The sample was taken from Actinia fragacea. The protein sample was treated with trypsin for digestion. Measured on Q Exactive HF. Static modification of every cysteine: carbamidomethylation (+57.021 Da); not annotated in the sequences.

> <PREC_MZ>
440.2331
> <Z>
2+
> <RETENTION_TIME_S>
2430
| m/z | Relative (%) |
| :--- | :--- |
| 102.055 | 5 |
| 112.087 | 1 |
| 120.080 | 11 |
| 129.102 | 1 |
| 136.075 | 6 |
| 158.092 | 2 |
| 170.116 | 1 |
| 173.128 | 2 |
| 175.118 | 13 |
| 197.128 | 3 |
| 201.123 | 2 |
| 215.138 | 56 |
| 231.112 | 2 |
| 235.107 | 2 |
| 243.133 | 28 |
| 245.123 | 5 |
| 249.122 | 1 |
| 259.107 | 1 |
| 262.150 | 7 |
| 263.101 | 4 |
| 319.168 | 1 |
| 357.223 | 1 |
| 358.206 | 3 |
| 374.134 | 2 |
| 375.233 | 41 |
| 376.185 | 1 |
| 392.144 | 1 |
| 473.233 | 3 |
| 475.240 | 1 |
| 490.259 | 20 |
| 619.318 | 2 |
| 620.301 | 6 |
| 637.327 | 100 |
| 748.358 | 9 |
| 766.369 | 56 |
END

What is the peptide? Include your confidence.
IEFDLSR
Reliability: 99%

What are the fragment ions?
102.055 [immonium E], 112.087 [immonium R-NH3], 120.080 [immonium F], 158.092 [y1-NH3], 173.128 [int. LS-CO], 175.118 [y1], 201.123 [int. LS], 215.138 [a2], 235.107 [int. FD-CO], 243.133 [b2], 245.123 [y2-NH3], 262.150 [y2], 263.101 [int. FD], 319.168 [y5^2], 357.223 [y3-H2O], 358.206 [y3-NH3], 374.134 [int. EFD-H2O], 375.233 [y3], 376.185 [int. FDL], 392.144 [int. EFD], 473.233 [y4-NH3], 490.259 [y4], 619.318 [y5-H2O], 620.301 [y5-NH3], 637.327 [y5], 748.358 [y6-H2O], 766.369 [y6]

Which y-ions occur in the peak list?
y1, y2, y3, y4, y5 and y6.

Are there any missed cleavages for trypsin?
There are none.

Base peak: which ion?
mz=637.327; ion=y5; description=the last 5 residues (FDLSR), charge 1+

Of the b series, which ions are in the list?
b2.